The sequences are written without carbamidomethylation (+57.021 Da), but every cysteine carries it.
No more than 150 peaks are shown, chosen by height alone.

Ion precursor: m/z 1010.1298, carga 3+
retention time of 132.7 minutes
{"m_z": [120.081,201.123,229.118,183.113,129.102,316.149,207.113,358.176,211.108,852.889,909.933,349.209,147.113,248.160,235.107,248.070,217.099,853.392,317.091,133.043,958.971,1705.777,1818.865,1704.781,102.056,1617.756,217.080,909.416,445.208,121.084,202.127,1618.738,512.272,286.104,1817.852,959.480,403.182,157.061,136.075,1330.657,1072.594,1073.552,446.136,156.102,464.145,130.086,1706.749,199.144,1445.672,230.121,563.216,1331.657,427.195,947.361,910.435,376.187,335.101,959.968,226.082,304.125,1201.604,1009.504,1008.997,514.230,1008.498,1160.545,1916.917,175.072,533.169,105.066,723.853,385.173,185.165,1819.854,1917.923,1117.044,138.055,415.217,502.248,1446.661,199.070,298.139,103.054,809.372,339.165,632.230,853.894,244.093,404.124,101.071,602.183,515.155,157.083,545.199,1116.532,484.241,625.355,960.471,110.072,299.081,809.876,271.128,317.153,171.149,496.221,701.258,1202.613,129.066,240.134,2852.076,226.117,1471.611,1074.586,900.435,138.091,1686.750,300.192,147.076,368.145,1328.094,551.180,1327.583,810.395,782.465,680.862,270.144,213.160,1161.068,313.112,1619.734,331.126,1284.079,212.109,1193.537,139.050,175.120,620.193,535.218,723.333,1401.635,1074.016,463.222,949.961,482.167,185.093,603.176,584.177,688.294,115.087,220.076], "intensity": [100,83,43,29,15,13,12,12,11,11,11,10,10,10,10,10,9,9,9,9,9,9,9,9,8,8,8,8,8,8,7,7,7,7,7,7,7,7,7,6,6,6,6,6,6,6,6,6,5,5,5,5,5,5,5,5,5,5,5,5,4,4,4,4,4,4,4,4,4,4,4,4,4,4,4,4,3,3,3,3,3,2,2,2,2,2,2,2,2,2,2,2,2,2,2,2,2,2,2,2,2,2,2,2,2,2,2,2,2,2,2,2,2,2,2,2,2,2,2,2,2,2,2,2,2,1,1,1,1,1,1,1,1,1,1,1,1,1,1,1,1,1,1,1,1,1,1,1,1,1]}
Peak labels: y1 at 147.113 | y2 at 248.160 | y3 at 349.209 | y4 at 512.272 | y5 at 625.355 | y8 at 1072.594 | y9 at 1201.604 | y10 at 1330.657 | y11 at 1445.672 | y13 at 1617.756 | y13++ at 809.372 | y14 at 1704.781 | y14++ at 852.889 | y15 at 1817.852 | y15++ at 909.416 | y16 at 1916.917 | y16++ at 958.971 | y17++ at 1008.498 | y19++ at 1116.532 | b2 at 229.118 | b3 at 376.187 | b4 at 463.222 | y1-H2O at 129.102 | y1-NH3 at 130.086 | y14-H2O at 1686.750 | y15-H2O++ at 900.435 | y16-H2O++ at 949.961 | b2-H2O at 211.108 | b3-H2O at 358.176 | b4-H2O at 445.208 | a1 at 102.056 | a2 at 201.123 | SS-CO internal at 147.076 | SS-H2O internal at 157.061 | VV-CO internal at 171.149 | SS internal at 175.072 | VL-CO internal at 185.165 | SE-H2O internal at 199.070 | VV internal at 199.144 | FS-CO internal at 207.113 | VL internal at 213.160 | SE internal at 217.080 | FS-H2O internal at 217.099 | SC-CO internal at 220.076 | FS internal at 235.107 | SC internal at 248.070 | SEV-H2O internal at 298.139 | VLS internal at 300.192 | SEV internal at 316.149 | SSC-H2O internal at 317.091 | SSC internal at 335.101 | SSEV internal at 403.182 | SEVV internal at 415.217 | CSSE internal at 464.145 | FSSC internal at 482.167 | immonium Q at 101.071 | immonium F at 120.081 | immonium C(cam) at 133.043 | immonium Y at 136.075 | immonium F iso1 at 121.084 | a2 iso1 at 202.127 | b2-H2O iso1 at 212.109 | b2 iso1 at 230.121 | SEV internal iso1 at 317.153 | y13++ iso1 at 809.876 | y14++ iso1 at 853.392 | y14++ iso2 at 853.894 | y16++ iso1 at 959.480 | y17++ iso1 at 1008.997 | y17++ iso2 at 1009.504 | y19++ iso1 at 1117.044 | y9 iso1 at 1202.613 | y10 iso1 at 1331.657 | y14 iso1 at 1705.777 | y15 iso1 at 1818.865 | y15 iso2 at 1819.854 | y16 iso1 at 1917.923
ID: EVFSSCSSEVVLSGDDEEYQRIYTTK, probability 99%
PTMs: only the fixed ones
Monoisotopic mass: 3027.3655 Da
Mass error: +0.7 ppm
Bond coverage: 18 of 25
Organism: Homo sapiens
Stretches of unproven order: E1-V2, S5-S7, S8-E9, G14-D15, Y19-R21

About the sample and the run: The sample comes from Homo sapiens. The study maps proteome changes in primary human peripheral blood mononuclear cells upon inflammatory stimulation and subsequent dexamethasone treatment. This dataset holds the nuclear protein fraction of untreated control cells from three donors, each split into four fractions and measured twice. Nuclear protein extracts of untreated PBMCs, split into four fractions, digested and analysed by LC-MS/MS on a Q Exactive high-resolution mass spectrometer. The sample: material: peripheral blood mononuclear cells; treatment: untreated control; extract: nuclear proteins; method: Q Exactive LC-MS/MS. Enzyme used for proteolysis: trypsin. These are HCD spectra.